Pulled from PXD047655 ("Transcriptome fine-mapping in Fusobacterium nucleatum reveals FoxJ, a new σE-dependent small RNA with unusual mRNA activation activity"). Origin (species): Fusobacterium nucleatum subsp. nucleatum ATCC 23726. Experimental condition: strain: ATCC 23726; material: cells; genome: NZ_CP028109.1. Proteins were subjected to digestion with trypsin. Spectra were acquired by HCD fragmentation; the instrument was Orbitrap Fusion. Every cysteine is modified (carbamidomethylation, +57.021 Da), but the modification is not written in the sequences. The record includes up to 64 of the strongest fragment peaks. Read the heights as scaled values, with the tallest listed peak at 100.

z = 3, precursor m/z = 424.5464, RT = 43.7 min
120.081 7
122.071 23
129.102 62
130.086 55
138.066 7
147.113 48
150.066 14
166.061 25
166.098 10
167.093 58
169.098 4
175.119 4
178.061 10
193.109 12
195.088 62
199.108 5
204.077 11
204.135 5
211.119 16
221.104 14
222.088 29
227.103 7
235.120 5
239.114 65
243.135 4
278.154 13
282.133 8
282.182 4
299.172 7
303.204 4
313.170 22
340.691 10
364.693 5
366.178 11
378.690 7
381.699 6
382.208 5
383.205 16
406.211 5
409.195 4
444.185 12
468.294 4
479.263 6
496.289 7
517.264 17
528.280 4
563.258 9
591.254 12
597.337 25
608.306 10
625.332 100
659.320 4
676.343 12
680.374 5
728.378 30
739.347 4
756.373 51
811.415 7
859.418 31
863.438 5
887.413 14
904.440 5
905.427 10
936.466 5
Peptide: THPERLEMMK (confidence 0.99)
Elemental formula: C53H90N16O16S2 | Precursor mass error: +0.9 ppm | Backbone bonds with an ion: 5 of 9
Marked peaks: y1-H2O 129.102, y1-NH3 130.086, y1 147.113, a2 211.119, b2-H2O 221.104, b2 239.114, y2 278.154, internal-PER 383.205, y3 409.195, internal-PERL 496.289, y8++ 517.264, internal-ERLE 528.280, b9++ 563.258, internal-PERLE 625.332, internal-PERLEM 756.373, b7 863.438, y7 936.466